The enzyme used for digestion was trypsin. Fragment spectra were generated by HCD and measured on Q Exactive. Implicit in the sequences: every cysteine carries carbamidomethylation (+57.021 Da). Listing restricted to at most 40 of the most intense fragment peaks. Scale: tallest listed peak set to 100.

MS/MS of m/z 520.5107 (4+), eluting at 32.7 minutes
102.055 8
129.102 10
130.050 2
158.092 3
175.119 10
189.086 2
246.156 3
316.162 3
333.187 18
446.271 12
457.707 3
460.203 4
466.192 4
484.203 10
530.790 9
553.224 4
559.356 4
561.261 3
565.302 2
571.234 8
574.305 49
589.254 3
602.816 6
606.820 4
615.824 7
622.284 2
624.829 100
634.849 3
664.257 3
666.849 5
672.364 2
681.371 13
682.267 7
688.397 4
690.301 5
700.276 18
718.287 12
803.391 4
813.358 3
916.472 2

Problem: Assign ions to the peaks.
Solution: y1 at 175.12; y2 at 246.16; y3 at 333.19; y4 at 446.27; y5 at 559.36; y6 at 688.40; y9++ at 530.79; y10++ at 574.31; y11++ at 624.83; y12++ at 681.37; b6 at 718.29; y1-NH3 at 158.09; y3-NH3 at 316.16; y10-H2O++ at 565.30; y11-H2O++ at 615.82; y12-H2O++ at 672.36; b4-H2O at 484.20; b5-H2O at 571.23; b6-H2O at 700.28; b7-H2O at 813.36; b8-H2O++ at 457.71; a1 at 102.06; int TS at 189.09; int EKDS at 460.20

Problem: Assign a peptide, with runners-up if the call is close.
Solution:
#1 EEKDSEITSTRDELLSAR: 99%

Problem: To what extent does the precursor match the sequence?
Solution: Calculation gives m/z 520.5105, hence an error of +0.5 ppm.

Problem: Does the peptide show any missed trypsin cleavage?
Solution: 2: after K3 and R11.